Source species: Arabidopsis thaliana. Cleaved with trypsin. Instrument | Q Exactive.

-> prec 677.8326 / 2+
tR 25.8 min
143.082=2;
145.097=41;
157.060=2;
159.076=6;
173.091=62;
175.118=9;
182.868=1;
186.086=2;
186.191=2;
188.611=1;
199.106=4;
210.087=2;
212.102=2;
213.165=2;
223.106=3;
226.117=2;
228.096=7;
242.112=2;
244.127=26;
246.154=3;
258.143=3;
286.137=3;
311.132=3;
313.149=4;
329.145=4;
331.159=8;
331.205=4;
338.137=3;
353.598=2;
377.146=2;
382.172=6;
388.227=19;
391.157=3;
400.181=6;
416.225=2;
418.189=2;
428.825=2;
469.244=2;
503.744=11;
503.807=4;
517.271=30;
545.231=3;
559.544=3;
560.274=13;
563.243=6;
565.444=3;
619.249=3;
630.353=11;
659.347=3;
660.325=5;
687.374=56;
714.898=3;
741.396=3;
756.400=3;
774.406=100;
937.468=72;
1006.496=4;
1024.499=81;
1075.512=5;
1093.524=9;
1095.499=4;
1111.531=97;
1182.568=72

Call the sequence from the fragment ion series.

Precursor (2+) at m/z 677.8326: neutral mass 1353.651 Da.

We read the y series from the C-terminus, starting from water plus a proton (19.018):
y1 175.118: +156.100 = R
y? 331.205: +156.087 = a gap consistent with R, or G + V
y? 388.227: +57.022 = G
y? 517.271: +129.044 = E
y? 630.353: +113.082 = L/I
y? 687.374: +57.021 = G
y? 774.406: +87.032 = S
y? 937.468: +163.062 = Y
y? 1024.499: +87.031 = S
y? 1111.531: +87.032 = S
y? 1182.568: +71.037 = A
The whole peptide (MH+) lies 172.09 above the last y ion, matching a gap consistent with A + T

From a start of one proton (1.007), the b ions read from the N-terminal end:
b2 173.091: +172.084 = a gap consistent with A + T
b3 244.127: +71.036 = A
b4 331.159: +87.032 = S
b5 418.189: +87.030 = S

These singly charged ions give only part of the sequence: [172.084 Da]ASSYSGLEG[156.087 Da]R. L = Leu or Ile.

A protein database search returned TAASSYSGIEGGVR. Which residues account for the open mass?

TA weighs 172.085, for the gap of 172.084.
GV weighs 156.090, for the gap of 156.087.
Whole peptide: calculated 1353.652 Da, measured 1353.651.

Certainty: 99%
Ions assigned: 175.118 (y1), 331.205 (y3), 388.227 (y4), 517.271 (y5), 630.353 (y6), 687.374 (y7), 774.406 (y8), 937.468 (y9), 1024.499 (y10), 1111.531 (y11), 1182.568 (y12), 173.091 (b2), 244.127 (b3), 331.159 (b4), 418.189 (b5), 756.400 (y8-18), 1006.496 (y10-18), 503.744 (y10-18^2), 1093.524 (y11-18), 226.117 (b3-18), 313.149 (b4-18), 400.181 (b5-18), 563.243 (b6-18), 145.097 (a2), 143.082 (internal-AA), 159.076 (internal-AS), 258.143 (internal-SGI)